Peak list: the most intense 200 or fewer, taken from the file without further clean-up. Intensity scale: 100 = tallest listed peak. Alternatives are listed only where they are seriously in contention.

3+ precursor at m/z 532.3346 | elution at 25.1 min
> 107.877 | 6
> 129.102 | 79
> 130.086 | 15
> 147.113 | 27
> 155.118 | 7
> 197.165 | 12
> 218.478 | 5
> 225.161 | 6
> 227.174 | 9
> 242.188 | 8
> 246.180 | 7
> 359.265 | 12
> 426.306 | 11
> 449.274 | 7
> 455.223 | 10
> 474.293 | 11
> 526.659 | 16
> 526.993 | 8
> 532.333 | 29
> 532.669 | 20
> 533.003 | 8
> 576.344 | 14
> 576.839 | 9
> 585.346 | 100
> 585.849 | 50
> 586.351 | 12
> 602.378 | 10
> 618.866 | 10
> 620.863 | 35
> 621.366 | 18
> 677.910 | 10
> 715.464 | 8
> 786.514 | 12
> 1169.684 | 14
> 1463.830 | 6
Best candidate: KLLAPGTQAIKDIVK, secure
Modifications: none; Species: Eubacterium maltosivorans; Stretches of unproven order: K1-L2, P5-Q8
Assigned peaks: y1-H2O = 129.102, y1-NH3 = 130.086, y1 = 147.113, b2-NH3 = 225.161, internal LL = 227.174, b2 = 242.188, y2 = 246.180, y3 = 359.265, b4 = 426.306, y8-NH3^2 = 449.274, internal PGTQA = 455.223, y4 = 474.293, precursor-NH3^3 = 526.659, precursor-NH3^3 M+1 = 526.993, precursor^3 = 532.333, precursor^3 M+1 = 532.669, precursor^3 M+2 = 533.003, y11-H2O^2 = 576.344, y11^2 = 585.346, y11^2 M+1 = 585.849, y11^2 M+2 = 586.351, y5 = 602.378, b12^2 = 618.866, y12^2 = 620.863, y12^2 M+1 = 621.366, y6 = 715.464, y7 = 786.514, y11 = 1169.684

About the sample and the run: The analysed material came from Eubacterium maltosivorans. Conditions of this sample: material: cells; medium: basal medium with 2.5 g/L peptone and 2.5 g/L yeast extract; time: late exponential phase. Enzymatic digestion was performed using trypsin. Fragmentation was carried out by HCD, with Orbitrap Exploris 480 as the instrument.